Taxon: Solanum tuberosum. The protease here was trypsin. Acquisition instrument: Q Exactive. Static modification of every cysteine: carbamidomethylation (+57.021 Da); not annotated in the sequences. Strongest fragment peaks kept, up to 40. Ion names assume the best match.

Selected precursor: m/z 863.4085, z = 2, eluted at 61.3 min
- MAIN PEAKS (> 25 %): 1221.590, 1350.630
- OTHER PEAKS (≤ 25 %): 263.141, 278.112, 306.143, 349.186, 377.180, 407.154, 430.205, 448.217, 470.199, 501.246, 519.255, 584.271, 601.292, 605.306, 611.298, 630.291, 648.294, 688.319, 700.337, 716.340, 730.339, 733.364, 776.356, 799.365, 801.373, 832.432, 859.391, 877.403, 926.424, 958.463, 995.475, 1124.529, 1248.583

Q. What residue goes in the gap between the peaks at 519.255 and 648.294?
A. A difference of 129.039 is observed; it matches glutamate (E), residue mass 129.043.

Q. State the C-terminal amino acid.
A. Methionine, M.

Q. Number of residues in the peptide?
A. 18 residues.

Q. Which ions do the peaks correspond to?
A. {"y2+": 263.14, "b3+": 306.14, "a4+": 349.19, "b4+": 377.18, "b5-H2O+": 430.21, "b5+": 448.22, "b6-H2O+": 501.25, "b6+": 519.26, "b7-H2O+": 630.29, "b7+": 648.29, "b8+": 776.36, "b9-H2O+": 859.39, "b9+": 877.40, "b10-H2O+": 958.46, "b13+": 1248.58}

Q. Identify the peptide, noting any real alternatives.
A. SAFAAAEQTVSNAGSAIM [99%]

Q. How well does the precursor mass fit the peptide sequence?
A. Computed m/z 863.4093, giving -0.9 ppm error.

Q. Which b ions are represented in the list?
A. b3, b4, b5, b6, b7, b8, b9 and b13.

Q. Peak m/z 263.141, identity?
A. m/z 263.141 is identified as y2+, representing the last 2 residues (IM), charge 1+.